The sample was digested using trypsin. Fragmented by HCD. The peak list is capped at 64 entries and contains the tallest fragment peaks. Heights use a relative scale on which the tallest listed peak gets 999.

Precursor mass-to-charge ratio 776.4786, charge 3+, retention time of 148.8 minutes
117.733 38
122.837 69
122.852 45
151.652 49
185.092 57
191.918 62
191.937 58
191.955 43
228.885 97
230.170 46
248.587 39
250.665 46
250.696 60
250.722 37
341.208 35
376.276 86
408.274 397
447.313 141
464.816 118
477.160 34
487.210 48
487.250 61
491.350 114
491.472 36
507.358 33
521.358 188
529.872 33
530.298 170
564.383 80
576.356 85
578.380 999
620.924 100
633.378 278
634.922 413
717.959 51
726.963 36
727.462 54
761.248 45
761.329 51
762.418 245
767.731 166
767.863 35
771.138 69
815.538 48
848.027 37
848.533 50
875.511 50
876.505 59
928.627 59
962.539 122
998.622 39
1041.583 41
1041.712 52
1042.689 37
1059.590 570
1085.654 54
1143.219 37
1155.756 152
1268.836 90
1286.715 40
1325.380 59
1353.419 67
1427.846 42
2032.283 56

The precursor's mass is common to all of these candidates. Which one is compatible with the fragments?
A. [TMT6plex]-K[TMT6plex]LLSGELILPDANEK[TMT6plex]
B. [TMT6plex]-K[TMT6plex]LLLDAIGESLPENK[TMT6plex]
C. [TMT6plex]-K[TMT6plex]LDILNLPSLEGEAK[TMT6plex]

C
Number of matched b and y ions: 1 for A, 4 for B and 22 for C.

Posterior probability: 99%
Ion assignments:
- internal PS, 185.092
- tag ion, 230.170
- y1, 376.276
- b3^2, 408.274
- y2, 447.313
- b4^2, 464.816
- b5^2, 521.358
- y8^2, 530.298
- y3, 576.356
- b6^2, 578.380
- y4, 633.378
- b7^2, 634.922
- b9-18^2, 717.959
- b9^2, 726.963
- b9^2 isotope, 727.462
- y5, 762.418
- b3, 815.538
- b11^2, 848.027
- b11^2 isotope, 848.533
- y6, 875.511
- b4, 928.627
- y7, 962.539
- y8-18, 1041.583
- b5, 1041.712
- y8, 1059.590
- b6, 1155.756
- b7, 1268.836
- y10, 1286.715